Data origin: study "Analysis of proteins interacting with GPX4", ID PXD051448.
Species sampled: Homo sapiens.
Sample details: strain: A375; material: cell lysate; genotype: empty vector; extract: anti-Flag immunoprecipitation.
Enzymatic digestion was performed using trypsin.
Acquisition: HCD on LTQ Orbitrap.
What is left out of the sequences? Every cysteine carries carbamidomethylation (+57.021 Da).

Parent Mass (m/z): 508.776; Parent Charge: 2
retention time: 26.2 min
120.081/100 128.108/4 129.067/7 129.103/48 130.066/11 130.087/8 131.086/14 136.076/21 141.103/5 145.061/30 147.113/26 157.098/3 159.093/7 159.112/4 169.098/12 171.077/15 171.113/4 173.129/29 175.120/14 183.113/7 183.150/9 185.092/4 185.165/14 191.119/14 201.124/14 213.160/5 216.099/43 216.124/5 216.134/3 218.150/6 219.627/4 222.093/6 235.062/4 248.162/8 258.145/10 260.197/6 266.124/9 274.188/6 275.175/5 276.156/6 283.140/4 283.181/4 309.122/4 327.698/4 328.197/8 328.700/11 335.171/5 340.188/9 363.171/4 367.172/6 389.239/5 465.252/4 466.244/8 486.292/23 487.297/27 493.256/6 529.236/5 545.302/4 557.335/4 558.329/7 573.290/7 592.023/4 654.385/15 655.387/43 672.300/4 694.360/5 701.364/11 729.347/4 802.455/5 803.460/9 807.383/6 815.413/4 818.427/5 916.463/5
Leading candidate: SGAFPAPIEK
Estimated confidence: 0.99
PTMs: none
Theoretical neutral mass: 1015.5338 Da
Matched intensity: 41%
Backbone bonds with an ion: 9 of 9
Neutral mass: 1015.537 Da
Specificity: one end was not made by the enzyme
Stretches of unproven order: none
Marked peaks: 120.081 [imm(F)], 129.103 [y1-H2O], 130.087 [y1-NH3], 145.061 [b2], 147.113 [y1], 216.099 [b3], 258.145 [y2-H2O], 276.156 [y2], 327.698 [y6++], 335.171 [a4], 340.188 [PIE internal], 363.171 [b4], 389.239 [y3], 465.252 [y9++], 486.292 [y4], 557.335 [y5], 654.385 [y6]